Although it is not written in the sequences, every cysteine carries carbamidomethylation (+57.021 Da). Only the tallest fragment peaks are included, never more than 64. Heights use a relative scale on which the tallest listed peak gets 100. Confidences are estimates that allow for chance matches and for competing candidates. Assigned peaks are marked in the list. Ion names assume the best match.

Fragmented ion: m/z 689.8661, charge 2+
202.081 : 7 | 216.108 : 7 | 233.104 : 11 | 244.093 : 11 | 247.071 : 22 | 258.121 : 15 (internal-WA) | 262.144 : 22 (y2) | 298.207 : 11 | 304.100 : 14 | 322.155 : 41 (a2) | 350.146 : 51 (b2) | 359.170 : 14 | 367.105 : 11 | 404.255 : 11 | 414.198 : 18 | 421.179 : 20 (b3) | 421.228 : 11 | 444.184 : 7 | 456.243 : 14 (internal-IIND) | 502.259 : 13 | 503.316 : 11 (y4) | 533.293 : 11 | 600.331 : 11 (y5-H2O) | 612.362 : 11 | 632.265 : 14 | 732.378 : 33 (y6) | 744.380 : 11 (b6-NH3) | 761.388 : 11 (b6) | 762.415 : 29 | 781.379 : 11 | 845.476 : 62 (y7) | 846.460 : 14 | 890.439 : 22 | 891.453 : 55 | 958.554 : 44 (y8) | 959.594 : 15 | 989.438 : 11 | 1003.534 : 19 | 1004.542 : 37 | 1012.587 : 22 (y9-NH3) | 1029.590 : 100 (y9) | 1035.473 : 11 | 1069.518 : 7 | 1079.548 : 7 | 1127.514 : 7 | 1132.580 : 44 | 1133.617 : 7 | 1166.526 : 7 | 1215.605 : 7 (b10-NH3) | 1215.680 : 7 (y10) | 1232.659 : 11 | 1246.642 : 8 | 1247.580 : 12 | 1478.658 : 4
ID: YWAIINDLKDK
Reliability: highly likely
PTMs: none | Chemical formula: C65H99N15O18 | Explained intensity: 47% | Observed mass: 1377.718 Da

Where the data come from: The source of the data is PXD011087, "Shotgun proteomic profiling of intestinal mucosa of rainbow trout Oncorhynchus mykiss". The material is from Oncorhynchus mykiss. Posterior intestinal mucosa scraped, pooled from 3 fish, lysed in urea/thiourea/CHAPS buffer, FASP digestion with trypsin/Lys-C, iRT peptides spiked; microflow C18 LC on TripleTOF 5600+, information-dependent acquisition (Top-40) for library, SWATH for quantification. Sample conditions: material: posterior intestinal mucosa; treatment: Yersinia ruckeri biotype 2 (A7959-11) bath exposure; time: 3 days post exposure; extract: FASP tryptic digest. Protease used: trypsin. Instrument = TripleTOF 5600.